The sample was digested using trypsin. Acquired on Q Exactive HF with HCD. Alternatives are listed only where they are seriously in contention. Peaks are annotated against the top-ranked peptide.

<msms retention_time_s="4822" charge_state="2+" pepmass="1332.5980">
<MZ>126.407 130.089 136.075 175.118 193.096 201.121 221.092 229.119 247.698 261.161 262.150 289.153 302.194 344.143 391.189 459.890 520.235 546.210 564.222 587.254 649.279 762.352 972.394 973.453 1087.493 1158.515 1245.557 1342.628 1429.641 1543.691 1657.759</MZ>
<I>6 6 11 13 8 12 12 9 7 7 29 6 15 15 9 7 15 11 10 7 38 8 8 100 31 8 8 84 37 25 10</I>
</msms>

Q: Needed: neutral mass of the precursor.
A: With 1.00728 as the proton mass, (m/z − 1.00728) × 2 = 2663.181 Da.

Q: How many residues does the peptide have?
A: 24 amino acid residues.

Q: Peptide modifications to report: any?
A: None.

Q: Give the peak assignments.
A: 175.118: y(1) +R | 262.150: y(2) +S | 391.189: y(3) +E | 520.235: y(4) +E | 649.279: y(5) +E | 762.352: y(6) +I | 973.453: y(8) +PN | 1087.493: y(9) +N | 1158.515: y(10) +A | 1245.557: y(11) +S | 1342.628: y(12) +P | 1429.641: y(13) +S | 1543.691: y(14) +N | 221.092: b(2) +GY | 564.222: b(5) +LDD | 546.210: b(5)-H2O | 193.096: a(2) | 201.121: int. LS | 229.119: int. LD | 344.143: int. LDD | 136.075: immonium Y

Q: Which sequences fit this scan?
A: GYLDDLSDELNSPSANPNIEEESR (confident, 99%)

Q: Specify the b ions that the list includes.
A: b2 and b5.